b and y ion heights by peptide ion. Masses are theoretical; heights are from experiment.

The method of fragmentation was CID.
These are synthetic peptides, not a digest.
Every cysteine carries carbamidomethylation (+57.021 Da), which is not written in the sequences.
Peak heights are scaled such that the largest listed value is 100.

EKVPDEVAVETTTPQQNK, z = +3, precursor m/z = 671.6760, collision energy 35
614.326,100%[y5]  700.351,45%[b13(2+)]
715.373,44%[y6]  649.827,29%[b12(2+)]
599.304,25%[b11(2+)]  816.421,20%[y7]
484.258,19%[b9(2+)]  548.780,16%[b10(2+)]
876.936,16%[b16(2+)]  933.958,16%[b17(2+)]
917.469,14%[y8]  868.441,12%[b8]
307.666,11%[y5(2+)]  812.907,9%[b15(2+)]
1046.511,9%[y9]  459.238,7%[y8(2+)]
523.759,7%[y9(2+)]  573.293,7%[y10(2+)]
878.442,7%[y16(2+)]  357.213,6%[b3]
434.724,6%[b8(2+)]  828.907,6%[y15(2+)]
967.509,6%[b9]  261.156,5%[y2]
358.190,5%[y6(2+)]  389.214,5%[y3]
698.336,5%[b6]  1096.552,5%[b10]
797.404,4%[b7]  517.273,3%[y4]
608.812,3%[y11(2+)]  658.346,3%[y12(2+)]
780.381,3%[y14(2+)]  1399.695,3%[b13]
258.145,2%[b2]  349.671,2%[b6(2+)]
399.206,2%[b7(2+)]  408.714,2%[y7(2+)]
569.293,2%[b5]  748.878,2%[b14(2+)]
1197.600,2%[b11]  942.489,1%[y17(2+)]
1145.580,1%[y10]

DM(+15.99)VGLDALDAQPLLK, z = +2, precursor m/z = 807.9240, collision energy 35
470.334,100%[y4]  784.456,82%[y7]
1145.514,79%[b11]  1083.604,70%[y10]
897.540,47%[y8]  968.578,43%[y9]
1253.710,40%[y12]  831.392,38%[b8]
669.429,33%[y6]  946.419,32%[b9]
1017.456,25%[b10]  676.893,24%[y13(2+)]
718.308,24%[b7]  1468.735,24%[b14]
598.392,22%[y5]  532.244,20%[b5]
1352.778,18%[y13]  647.271,16%[b6]
1196.688,12%[y11]  362.138,9%[b3]
1355.651,8%[b13]  263.070,7%[b2]
419.159,6%[b4]  260.197,5%[y2]
627.359,5%[y12(2+)]  750.411,4%[y14(2+)]
373.281,2%[y3]  1242.567,1%[b12]

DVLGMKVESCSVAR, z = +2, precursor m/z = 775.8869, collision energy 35
907.430,100%[y8]  808.362,72%[y7]
668.839,67%[y12(2+)]  718.373,56%[y13(2+)]
1035.525,56%[y9]  743.412,48%[b7]
679.319,38%[y6]  612.297,37%[y11(2+)]
1223.587,24%[y11]  385.208,15%[b4]
518.266,14%[y9(2+)]  872.455,12%[b8]
516.249,11%[b5]  592.287,11%[y5]
1166.566,11%[y10]  583.786,8%[y10(2+)]
644.344,7%[b6]  432.257,6%[y4]
328.187,4%[b3]  1336.671,4%[y12]
1376.655,4%[b13]  246.156,2%[y2]
345.224,2%[y3]  560.262,2%[b10(2+)]
603.778,2%[b11(2+)]  653.312,2%[b12(2+)]
688.831,2%[b13(2+)]  959.487,2%[b9]
1206.549,2%[b11]  1305.618,2%[b12]
372.210,1%[b7(2+)]  480.247,1%[b9(2+)]

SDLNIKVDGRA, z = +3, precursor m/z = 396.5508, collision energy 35
493.293,100%[y9(2+)]  436.751,24%[y8(2+)]
379.730,10%[y7(2+)]  550.807,9%[y10(2+)]
203.066,8%[b2]  517.273,5%[y5]
303.178,4%[y3]  323.188,4%[y6(2+)]
418.204,4%[y4]  543.277,3%[b5]
259.140,2%[y5(2+)]  316.150,2%[b3]
336.190,1%[b6(2+)]  430.193,1%[b4]
443.237,1%[b8(2+)]